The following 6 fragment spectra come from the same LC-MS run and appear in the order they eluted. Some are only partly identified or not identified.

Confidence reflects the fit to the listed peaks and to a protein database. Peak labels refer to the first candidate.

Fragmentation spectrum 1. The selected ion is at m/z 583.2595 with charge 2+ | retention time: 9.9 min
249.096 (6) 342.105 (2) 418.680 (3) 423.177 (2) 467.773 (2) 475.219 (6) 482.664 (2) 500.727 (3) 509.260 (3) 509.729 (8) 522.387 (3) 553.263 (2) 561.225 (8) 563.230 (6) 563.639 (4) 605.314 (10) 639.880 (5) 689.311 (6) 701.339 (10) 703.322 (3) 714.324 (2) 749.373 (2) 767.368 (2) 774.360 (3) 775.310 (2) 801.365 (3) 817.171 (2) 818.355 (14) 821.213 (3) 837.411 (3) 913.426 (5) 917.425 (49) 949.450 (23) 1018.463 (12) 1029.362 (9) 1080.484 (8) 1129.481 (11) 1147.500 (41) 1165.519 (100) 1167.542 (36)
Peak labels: [(605.314, "y5"), (949.450, "y8"), (475.219, "y8^2"), (561.225, "b5"), (689.311, "b6"), (818.355, "b7"), (917.425, "b8"), (1018.463, "b9"), (509.729, "b9^2"), (500.727, "b9-H2O^2"), (1165.519, "precursor")]
Best match: SESEQKEVTE [90%]
Observed mass: 1164.504 Da
Order taken from the database: S1-E2, S3-Q5

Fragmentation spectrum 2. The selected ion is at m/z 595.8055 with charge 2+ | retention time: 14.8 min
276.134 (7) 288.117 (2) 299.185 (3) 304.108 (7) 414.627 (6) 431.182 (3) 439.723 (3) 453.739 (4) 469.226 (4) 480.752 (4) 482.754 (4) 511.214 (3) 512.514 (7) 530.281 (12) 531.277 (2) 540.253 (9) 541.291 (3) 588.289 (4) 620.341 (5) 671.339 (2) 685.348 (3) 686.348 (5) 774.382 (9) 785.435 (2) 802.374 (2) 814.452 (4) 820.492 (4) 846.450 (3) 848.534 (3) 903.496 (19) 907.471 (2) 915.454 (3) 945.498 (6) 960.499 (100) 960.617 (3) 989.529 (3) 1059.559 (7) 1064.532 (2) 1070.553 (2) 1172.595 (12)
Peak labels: [(846.450, "y7"), (960.499, "y9"), (480.752, "y9^2"), (1059.559, "y10"), (530.281, "y10^2"), (802.374, "b8"), (915.454, "b9"), (774.382, "a8")]
Best match: MVGGLDTQIKE [95%]
Observed mass: 1189.596 Da
Order taken from the database: L5-Q8, K10-E11

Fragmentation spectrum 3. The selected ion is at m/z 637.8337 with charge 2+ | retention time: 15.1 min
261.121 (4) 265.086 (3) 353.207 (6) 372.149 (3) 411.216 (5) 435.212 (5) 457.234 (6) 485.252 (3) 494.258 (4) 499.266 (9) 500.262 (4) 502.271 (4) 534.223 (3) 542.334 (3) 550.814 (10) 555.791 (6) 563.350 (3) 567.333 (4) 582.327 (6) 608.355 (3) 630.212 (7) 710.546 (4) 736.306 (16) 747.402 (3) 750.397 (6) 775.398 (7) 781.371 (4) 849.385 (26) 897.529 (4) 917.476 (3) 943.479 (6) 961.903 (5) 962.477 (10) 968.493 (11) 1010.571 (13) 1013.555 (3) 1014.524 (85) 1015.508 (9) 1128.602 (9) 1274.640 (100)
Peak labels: nothing assigned
Best match: unidentified
Observed mass: 1273.653 Da

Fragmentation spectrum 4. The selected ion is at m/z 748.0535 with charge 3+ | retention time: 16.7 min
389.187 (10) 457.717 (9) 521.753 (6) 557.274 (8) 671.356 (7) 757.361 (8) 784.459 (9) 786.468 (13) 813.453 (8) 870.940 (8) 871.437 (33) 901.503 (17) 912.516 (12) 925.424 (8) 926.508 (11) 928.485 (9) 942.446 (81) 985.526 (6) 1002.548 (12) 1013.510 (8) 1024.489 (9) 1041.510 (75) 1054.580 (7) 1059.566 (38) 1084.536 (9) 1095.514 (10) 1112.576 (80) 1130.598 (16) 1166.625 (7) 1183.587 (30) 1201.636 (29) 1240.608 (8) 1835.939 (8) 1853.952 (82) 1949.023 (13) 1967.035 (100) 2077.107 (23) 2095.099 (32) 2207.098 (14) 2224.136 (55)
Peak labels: [(786.468, "y7"), (901.503, "y8"), (1002.548, "y9"), (1059.566, "y10"), (1130.598, "y11"), (1201.636, "y12"), (757.361, "b7"), (942.446, "b9"), (1041.510, "b10"), (1183.587, "b12"), (1240.608, "b13"), (870.940, "b18^2"), (1853.952, "b19"), (1967.035, "b20"), (2095.099, "b21"), (985.526, "y9-NH3"), (1084.536, "y21-NH3^2"), (925.424, "b9-NH3"), (1024.489, "b10-NH3"), (1095.514, "b11-NH3"), (1835.939, "b19-H2O"), (1949.023, "b20-H2O"), (2077.107, "b21-H2O")]
Best match: GAQKAWDNAVAAGTDGKVILQE [99%]
Observed mass: 2241.139 Da
Order taken from the database: G1-D7, N8-A9, G16-V18

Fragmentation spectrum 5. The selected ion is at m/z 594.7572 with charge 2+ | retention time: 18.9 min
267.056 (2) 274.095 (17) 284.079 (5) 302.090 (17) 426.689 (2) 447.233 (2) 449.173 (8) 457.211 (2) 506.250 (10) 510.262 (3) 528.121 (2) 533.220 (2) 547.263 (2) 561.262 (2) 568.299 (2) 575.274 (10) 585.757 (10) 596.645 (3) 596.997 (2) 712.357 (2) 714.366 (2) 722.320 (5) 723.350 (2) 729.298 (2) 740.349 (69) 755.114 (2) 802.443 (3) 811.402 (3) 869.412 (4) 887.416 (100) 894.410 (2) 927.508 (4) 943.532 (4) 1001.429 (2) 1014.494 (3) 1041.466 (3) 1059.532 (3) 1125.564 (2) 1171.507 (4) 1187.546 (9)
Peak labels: [(506.250, "y4"), (740.349, "y6"), (887.416, "y7"), (449.173, "b3"), (1041.466, "b8"), (575.274, "y5-H2O"), (869.412, "y7-H2O"), (894.410, "b7-H2O"), (585.757, "precursor-H2O^2")]
Best match: DWFFSKTEE [85%]
Observed mass: 1187.500 Da
Order taken from the database: D1-W2, F4-S5, K6-E8

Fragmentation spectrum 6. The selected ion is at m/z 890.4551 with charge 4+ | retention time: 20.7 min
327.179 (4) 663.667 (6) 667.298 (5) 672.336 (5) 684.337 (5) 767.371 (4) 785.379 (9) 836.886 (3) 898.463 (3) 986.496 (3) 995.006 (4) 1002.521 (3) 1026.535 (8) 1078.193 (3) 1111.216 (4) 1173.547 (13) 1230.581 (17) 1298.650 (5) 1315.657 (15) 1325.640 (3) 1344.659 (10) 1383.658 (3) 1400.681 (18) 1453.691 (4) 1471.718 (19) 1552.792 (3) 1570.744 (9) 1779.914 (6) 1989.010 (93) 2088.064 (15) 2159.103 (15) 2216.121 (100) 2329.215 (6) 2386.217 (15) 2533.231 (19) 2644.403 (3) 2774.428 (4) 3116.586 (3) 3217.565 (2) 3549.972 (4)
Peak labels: [(1989.010, "y19"), (995.006, "y19^2"), (663.667, "y19^3"), (2088.064, "y20"), (2159.103, "y21"), (2216.121, "y22"), (2329.215, "y23"), (2386.217, "y24"), (2533.231, "y25"), (2774.428, "y27"), (1078.193, "y32^3"), (1111.216, "y33^3"), (684.337, "b7"), (785.379, "b8"), (898.463, "b9"), (1026.535, "b10"), (1173.547, "b11"), (1230.581, "b12"), (1400.681, "b14"), (1471.718, "b15"), (986.496, "y19-NH3^2"), (667.298, "b7-NH3"), (767.371, "b8-H2O"), (1325.640, "b13-H2O"), (1383.658, "b14-NH3"), (1453.691, "b15-H2O"), (1552.792, "b16-H2O"), (1315.657, "b27-NH3^2")]
Best match: NLVDNGATLQM(+15.99)GIGAVPDAALSALSNHKDLGIHTE [90%]
Observed mass: 3557.791 Da
Order taken from the database: N1-L2, D4-A7, P17-E35

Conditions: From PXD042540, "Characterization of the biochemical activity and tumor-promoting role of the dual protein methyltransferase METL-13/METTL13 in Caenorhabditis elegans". The sample analysed here came from Caenorhabditis elegans. Mixed-stage worm extracts; EEF-1A enriched on strong cation exchange spin columns, gel band (~50 kDa) excised, in-gel chymotrypsin or Glu-C digestion, C18 desalting; nanoLC-MS/MS on Q Exactive or timsTOF Pro. enzyme=Glu-C.